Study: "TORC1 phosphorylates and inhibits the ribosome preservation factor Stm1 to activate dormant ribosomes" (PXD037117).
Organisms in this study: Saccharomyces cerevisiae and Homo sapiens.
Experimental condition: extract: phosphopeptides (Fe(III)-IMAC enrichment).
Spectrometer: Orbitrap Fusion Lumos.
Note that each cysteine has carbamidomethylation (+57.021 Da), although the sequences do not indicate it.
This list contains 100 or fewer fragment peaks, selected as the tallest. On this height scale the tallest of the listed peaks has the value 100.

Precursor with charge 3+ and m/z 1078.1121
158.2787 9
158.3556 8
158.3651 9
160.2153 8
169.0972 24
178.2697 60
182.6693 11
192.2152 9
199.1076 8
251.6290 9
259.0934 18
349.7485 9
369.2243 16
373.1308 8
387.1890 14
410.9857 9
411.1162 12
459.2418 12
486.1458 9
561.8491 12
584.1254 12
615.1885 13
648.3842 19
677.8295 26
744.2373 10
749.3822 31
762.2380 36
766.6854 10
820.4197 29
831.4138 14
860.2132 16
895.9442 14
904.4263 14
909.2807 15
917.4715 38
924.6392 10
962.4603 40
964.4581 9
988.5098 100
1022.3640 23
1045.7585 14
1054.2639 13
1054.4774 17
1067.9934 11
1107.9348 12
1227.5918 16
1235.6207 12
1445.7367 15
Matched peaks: -
Candidate sequences: unknown
Measured neutral mass: 3231.314 Da